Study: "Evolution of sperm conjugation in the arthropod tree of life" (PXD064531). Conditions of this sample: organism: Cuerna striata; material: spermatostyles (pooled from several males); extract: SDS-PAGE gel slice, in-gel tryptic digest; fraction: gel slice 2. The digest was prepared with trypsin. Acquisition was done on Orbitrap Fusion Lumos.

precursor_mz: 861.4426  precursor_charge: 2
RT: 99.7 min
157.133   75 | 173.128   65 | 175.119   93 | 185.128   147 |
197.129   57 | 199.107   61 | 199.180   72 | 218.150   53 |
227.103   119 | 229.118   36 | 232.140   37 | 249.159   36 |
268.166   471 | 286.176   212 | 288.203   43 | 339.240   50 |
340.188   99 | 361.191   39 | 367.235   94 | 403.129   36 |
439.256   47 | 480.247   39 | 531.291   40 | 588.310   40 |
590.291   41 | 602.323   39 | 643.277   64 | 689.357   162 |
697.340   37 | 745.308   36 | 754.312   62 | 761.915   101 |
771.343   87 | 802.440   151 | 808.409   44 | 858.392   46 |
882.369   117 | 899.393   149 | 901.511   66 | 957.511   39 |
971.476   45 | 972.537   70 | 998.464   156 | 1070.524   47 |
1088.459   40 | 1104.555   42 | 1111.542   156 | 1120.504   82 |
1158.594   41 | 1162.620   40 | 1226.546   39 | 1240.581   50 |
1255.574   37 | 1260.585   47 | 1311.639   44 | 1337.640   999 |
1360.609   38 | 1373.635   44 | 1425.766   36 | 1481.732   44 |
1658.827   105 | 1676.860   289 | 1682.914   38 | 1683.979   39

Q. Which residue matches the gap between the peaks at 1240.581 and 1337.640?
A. Peak-to-peak difference 97.059; matches proline (P), residue mass 97.053.

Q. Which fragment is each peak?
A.
218.150: y2
480.247: y4
643.277: y5
771.343: y6
899.393: y7
998.464: y8
1111.542: y9
1240.581: y10
1337.640: y11
185.128: b2
286.176: b3
754.312: y6-NH3
882.369: y7-NH3
268.166: b3-H2O
367.235: b4-H2O
157.133: a2
197.129: internal VP
199.107: internal PE-CO
227.103: internal PE
340.188: internal PEL
439.256: internal VPEL

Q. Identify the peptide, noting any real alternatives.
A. ALTVPELVQQM(+31.99)FDAK
Match probability: 90%

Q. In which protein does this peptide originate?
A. Tubulin beta chain (g.28965, A0A1B6FQ04, Cuerna arida), residues 283 to 297.